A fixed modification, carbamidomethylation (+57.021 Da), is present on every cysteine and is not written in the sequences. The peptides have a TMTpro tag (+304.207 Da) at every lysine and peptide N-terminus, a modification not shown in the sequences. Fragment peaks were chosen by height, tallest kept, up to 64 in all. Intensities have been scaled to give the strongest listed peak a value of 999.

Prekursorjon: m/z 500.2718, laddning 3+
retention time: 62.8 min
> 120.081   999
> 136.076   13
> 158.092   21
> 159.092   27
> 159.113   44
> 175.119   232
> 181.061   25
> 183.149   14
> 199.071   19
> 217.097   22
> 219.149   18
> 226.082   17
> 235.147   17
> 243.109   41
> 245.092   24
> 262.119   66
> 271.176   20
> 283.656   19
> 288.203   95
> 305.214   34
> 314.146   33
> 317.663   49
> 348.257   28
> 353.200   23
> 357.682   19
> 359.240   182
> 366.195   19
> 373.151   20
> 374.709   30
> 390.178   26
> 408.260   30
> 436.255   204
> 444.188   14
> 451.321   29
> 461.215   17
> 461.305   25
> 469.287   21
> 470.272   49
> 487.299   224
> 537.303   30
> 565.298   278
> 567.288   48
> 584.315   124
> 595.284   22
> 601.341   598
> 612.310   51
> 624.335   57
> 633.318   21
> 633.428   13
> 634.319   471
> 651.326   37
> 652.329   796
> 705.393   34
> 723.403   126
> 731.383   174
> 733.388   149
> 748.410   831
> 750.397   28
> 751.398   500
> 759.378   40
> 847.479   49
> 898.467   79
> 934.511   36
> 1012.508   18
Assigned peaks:
- y1 +R, 175.119
- y2 +I, 288.203
- y3 +A, 359.240
- y4 +Q, 487.299
- y5 +N, 601.341
- y6 +F, 748.410
- y6++, 374.709
- y7 +V, 847.479
- y8 +S, 934.511
- b1 +M, 436.255
- b2 +E, 565.298
- b3 +S, 652.329
- b4 +V, 751.398
- b5 +F, 898.467
- b6 +N, 1012.508
- y1-NH3, 158.092
- y2-NH3, 271.176
- y4-H2O, 469.287
- y4-NH3, 470.272
- y5-NH3, 584.315
- y6-NH3, 731.383
- y6-NH3++, 366.195
- b3-H2O, 634.319
- b4-H2O, 733.388
- a1, 408.260
- a2, 537.303
- a3, 624.335
- a4, 723.403
- NQ internal, 243.109
- FN internal, 262.119
- NQA internal, 314.146
- FNQ internal, 390.178
- FNQA internal, 461.215
- Imm-F, 120.081
- cleaved tag, 305.214
Candidate: MESVFNQAIR (99%)
Elemental formula: C59[13C]7H108N16[15N]2O19S
Precursor mass error: +0.1 ppm
Share of listed intensity explained: 90%
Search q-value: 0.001
Source protein: Cytoplasmic FMR1-interacting protein 2 (Cyfip2, Q5SQX6)
Protein positions: 467-476
Protein's organism: Mus musculus
Order not shown by the fragments: none

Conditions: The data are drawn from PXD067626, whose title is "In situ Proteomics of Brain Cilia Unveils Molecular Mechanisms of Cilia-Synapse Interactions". Sampled organism(s): Mus musculus. Enzymatic digestion was performed using trypsin. The spectra were recorded with HCD fragmentation.